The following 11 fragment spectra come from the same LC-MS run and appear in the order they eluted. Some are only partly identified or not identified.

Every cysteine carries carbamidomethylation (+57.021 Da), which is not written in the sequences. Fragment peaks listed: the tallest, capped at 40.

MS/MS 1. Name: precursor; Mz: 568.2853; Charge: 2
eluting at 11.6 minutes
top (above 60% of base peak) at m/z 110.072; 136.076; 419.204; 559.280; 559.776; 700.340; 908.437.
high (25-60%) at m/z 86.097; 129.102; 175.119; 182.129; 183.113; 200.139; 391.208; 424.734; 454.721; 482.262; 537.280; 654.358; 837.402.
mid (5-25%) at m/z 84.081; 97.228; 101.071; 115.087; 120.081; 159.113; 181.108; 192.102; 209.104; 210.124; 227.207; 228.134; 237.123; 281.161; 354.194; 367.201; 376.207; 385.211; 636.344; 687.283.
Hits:
  QVAHYNTFR [99%]
Peak labels: 101.07 (a1), 110.07 (immonium H), 120.08 (immonium F), 136.08 (immonium Y), 175.12 (y1), 181.11 (internal AH-CO), 200.14 (a2), 209.10 (internal AH), 210.12 (b2-H2O), 228.13 (b2), 281.16 (b3-H2O), 419.20 (y6++), 454.72 (y7++), 537.28 (y4), 559.28 (parent-H2O++), 559.78 (parent-NH3++), 700.34 (y5), 837.40 (y6), 908.44 (y7)

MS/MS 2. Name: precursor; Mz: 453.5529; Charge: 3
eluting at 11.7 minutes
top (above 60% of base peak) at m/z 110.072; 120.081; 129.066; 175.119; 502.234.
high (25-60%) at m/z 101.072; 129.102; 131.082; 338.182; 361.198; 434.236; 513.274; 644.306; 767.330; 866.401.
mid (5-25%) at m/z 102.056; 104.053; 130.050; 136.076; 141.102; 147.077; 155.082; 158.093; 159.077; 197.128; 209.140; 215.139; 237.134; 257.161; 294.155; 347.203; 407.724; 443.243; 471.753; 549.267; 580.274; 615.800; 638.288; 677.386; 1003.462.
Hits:
  AGAGVHVENAYDR [98%]
Peak labels: 101.07 (a2), 102.06 (immonium E), 110.07 (immonium H), 129.07 (b2), 136.08 (immonium Y), 158.09 (y1-NH3), 175.12 (y1), 209.14 (internal VH-CO), 237.13 (internal VH), 294.16 (internal GVH), 338.18 (b5-H2O), 502.23 (y8++), 580.27 (y10++), 615.80 (y11++), 638.29 (y5), 644.31 (y12++), 767.33 (y6), 866.40 (y7), 1003.46 (y8)

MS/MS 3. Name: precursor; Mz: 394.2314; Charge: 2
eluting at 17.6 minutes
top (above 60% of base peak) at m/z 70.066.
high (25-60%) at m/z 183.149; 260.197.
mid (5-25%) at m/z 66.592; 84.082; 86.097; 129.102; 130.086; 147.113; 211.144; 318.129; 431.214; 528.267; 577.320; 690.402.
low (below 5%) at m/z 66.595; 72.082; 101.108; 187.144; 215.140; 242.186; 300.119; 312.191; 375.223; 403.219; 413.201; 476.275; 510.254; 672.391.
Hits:
  PLTTDLK [90%]
  SLTEPLK [5%]
The fragments do not clearly separate these candidates.
Peak labels (first sequence): 70.07 (immonium P), 84.08 (immonium K-NH3), 86.10 (immonium L/I), 101.11 (immonium K), 129.10 (y1-H2O), 130.09 (y1-NH3), 147.11 (y1), 183.15 (a2), 187.14 (internal LT-CO), 211.14 (b2), 215.14 (internal LT), 242.19 (y2-H2O), 260.20 (y2), 300.12 (internal TTD-H2O), 312.19 (b3), 318.13 (internal TTD), 375.22 (y3), 431.21 (internal LTTD), 476.28 (y4), 510.25 (b5-H2O), 528.27 (b5), 577.32 (y5), 672.39 (y6-H2O), 690.40 (y6)

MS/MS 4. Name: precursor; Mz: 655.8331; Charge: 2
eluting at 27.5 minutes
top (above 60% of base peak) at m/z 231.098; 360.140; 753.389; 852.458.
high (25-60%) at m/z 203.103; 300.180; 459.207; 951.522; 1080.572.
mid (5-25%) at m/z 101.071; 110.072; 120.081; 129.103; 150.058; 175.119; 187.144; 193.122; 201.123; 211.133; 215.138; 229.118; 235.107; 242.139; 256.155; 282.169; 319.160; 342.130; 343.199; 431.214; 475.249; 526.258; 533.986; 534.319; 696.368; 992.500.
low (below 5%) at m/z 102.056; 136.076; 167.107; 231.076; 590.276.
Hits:
  TEEVVGGLSYTR [99%]
Peak labels: 102.06 (immonium E), 136.08 (immonium Y), 175.12 (y1), 201.12 (internal LS), 203.10 (a2), 229.12 (internal EV), 231.10 (b2), 342.13 (b3-H2O), 360.14 (b3), 431.21 (a4), 459.21 (b4), 526.26 (y4), 696.37 (y6), 753.39 (y7), 852.46 (y8), 951.52 (y9), 1080.57 (y10)

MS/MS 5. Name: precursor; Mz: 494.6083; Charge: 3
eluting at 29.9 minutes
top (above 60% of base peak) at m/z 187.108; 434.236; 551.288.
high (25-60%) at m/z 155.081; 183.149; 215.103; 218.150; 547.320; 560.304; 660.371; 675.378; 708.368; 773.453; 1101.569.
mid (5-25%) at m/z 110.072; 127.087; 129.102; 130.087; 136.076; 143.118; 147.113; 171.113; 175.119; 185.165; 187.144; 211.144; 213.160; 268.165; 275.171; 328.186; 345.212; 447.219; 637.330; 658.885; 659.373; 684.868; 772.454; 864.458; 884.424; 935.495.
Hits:
  HLEVTGAVGALGTTR [98%]
Peak labels: 110.07 (immonium H), 175.12 (y1), 434.24 (y4), 547.32 (y5), 637.33 (b6), 675.38 (y7), 708.37 (b7), 864.46 (b9), 935.50 (b10)
Probable second peptide in the scan: DVLVIGDGAK, charge 2, m/z 493.78; its peaks: 147.11 (y1), 215.10 (b2), 218.15 (y2), 275.17 (y3), 328.19 (b3), 447.22 (y5), 560.30 (y6), 659.37 (y7), 772.45 (y8)

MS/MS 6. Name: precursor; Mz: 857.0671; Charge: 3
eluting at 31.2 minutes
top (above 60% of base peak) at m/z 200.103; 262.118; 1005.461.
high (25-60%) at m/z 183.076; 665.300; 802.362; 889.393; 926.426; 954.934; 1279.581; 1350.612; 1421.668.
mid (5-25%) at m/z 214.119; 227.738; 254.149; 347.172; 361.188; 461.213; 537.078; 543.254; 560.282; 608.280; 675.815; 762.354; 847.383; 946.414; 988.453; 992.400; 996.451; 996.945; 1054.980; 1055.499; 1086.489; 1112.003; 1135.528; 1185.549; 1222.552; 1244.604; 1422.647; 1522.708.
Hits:
  AQFNVTGGTGNTAAGSFVSHGGSGTMR [99%]
Peak labels: 183.08 (b2-NH3), 200.10 (b2), 214.12 (internal NV), 262.12 (internal FN), 347.17 (b3), 361.19 (internal FNV), 461.21 (b4), 543.25 (b5-NH3), 560.28 (b5), 608.28 (y6), 665.30 (y7), 675.82 (y14++), 802.36 (y8), 847.38 (y18++), 889.39 (y9), 926.43 (y20++), 946.41 (y21-NH3++), 954.93 (y21++), 988.45 (y10), 996.45 (y22-H2O++), 996.95 (y22-NH3++), 1005.46 (y22++), 1054.98 (y23++), 1112.00 (y24++), 1135.53 (y11), 1185.55 (y25++), 1222.55 (y12), 1279.58 (y13), 1350.61 (y14), 1421.67 (y15), 1522.71 (y16)

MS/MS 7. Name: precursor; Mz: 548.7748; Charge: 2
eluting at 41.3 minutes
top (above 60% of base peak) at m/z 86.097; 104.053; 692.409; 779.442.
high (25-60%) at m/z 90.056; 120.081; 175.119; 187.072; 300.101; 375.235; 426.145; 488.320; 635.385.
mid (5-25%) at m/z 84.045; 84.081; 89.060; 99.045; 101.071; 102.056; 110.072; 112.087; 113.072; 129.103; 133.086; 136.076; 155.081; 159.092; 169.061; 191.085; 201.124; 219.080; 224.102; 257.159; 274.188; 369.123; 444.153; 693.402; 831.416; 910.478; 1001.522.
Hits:
  EGMSGFLTVR [99%]
Peak labels: 84.05 (immonium E-H2O), 86.10 (immonium L/I), 102.06 (a1), 104.05 (immonium M), 112.09 (immonium R-NH3), 120.08 (immonium F), 169.06 (b2-H2O), 175.12 (y1), 187.07 (b2), 191.09 (internal MS-CO), 201.12 (internal TV), 219.08 (internal MS), 257.16 (y2-NH3), 274.19 (y2), 300.10 (b3-H2O), 375.24 (y3), 444.15 (b5-H2O), 488.32 (y4), 635.39 (y5), 692.41 (y6), 779.44 (y7), 910.48 (y8)

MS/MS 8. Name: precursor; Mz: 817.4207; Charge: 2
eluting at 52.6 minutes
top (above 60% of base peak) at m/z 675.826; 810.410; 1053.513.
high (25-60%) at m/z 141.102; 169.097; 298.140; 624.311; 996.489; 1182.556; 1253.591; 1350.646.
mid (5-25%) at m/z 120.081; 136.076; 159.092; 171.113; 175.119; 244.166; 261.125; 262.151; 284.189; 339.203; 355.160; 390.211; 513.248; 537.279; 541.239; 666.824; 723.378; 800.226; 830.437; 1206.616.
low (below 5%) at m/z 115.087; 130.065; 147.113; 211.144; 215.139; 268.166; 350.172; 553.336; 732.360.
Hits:
  LGLPAEGWSVSFQSR [99%]
Peak labels: 120.08 (immonium F), 141.10 (internal PA-CO), 159.09 (immonium W), 169.10 (internal PA), 171.11 (b2), 175.12 (y1), 211.14 (internal LP), 262.15 (y2), 268.17 (internal GLP), 298.14 (internal PAE), 339.20 (internal GLPA), 355.16 (internal PAEG), 390.21 (y3), 537.28 (y4), 541.24 (internal PAEGW), 624.31 (y5), 666.82 (y12-H2O++), 675.83 (y12++), 723.38 (y6), 810.41 (y7), 996.49 (y8), 1053.51 (y9), 1182.56 (y10), 1253.59 (y11), 1350.65 (y12)

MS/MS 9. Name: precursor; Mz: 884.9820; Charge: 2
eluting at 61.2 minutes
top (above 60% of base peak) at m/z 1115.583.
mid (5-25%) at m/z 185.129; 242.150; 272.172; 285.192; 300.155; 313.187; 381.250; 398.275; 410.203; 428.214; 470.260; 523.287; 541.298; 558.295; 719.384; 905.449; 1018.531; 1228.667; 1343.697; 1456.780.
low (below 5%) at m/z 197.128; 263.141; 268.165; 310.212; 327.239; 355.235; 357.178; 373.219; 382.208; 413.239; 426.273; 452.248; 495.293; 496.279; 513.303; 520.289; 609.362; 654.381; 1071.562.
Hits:
  AGLALDLPLGEAQFTPR [99%]
Peak labels: 185.13 (internal LA), 242.15 (b3), 268.17 (internal PLG), 272.17 (y2), 285.19 (a4), 300.16 (internal ALD), 313.19 (b4), 355.24 (internal GLAL), 373.22 (y3), 381.25 (internal LPLG), 398.28 (a5), 413.24 (internal LALD), 426.27 (b5), 513.30 (a6), 520.29 (y4), 523.29 (b6-H2O), 541.30 (b6), 558.30 (y10++), 654.38 (b7), 719.38 (y6), 905.45 (y8), 1018.53 (y9), 1115.58 (y10), 1228.67 (y11), 1343.70 (y12), 1456.78 (y13)

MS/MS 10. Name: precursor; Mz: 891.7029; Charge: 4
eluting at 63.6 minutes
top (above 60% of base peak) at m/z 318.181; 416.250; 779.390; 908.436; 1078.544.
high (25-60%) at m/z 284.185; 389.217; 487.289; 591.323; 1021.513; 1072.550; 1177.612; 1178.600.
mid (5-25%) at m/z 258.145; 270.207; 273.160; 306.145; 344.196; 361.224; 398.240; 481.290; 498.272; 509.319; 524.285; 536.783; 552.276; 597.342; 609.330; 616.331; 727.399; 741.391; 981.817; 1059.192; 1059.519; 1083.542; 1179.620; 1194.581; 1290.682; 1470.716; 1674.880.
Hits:
  FGLAYAFFNQEKDETKPTWIVGLEYEAPTAK [90%]
Peak labels: 258.15 (internal EK), 306.15 (internal AYA), 318.18 (b3), 361.22 (a4), 389.22 (b4), 398.24 (y4-H2O), 416.25 (y4), 487.29 (y5), 498.27 (internal PTWI), 524.29 (a5), 552.28 (b5), 597.34 (internal PTWIV), 616.33 (y6), 779.39 (y7), 908.44 (y8), 1021.51 (y9), 1059.19 (y27+++), 1059.52 (y27+++ isotope), 1078.54 (y10), 1177.61 (y11), 1194.58 (y21-NH3++), 1290.68 (y12), 1674.88 (y15)

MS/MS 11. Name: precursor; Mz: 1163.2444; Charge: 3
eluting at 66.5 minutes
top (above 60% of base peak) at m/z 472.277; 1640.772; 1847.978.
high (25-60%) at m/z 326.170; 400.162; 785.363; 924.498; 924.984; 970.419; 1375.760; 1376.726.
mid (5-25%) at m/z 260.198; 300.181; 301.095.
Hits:
  CASVAAMAHAPFIGNAAPEVFGEESFLKLPDLK [60%]
Peak labels: 260.20 (y2), 301.10 (b3-H2O), 326.17 (internal PEV), 400.16 (b4-H2O), 472.28 (y4), 785.36 (b16++), 924.50 (y16++), 970.42 (b10), 1375.76 (y12), 1640.77 (b17), 1847.98 (y16)

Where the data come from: Organism: Myxococcus xanthus DK 1622. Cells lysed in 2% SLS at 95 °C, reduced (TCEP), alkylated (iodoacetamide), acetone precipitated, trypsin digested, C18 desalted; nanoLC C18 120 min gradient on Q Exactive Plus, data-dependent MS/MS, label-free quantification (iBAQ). Protein cleavage by trypsin.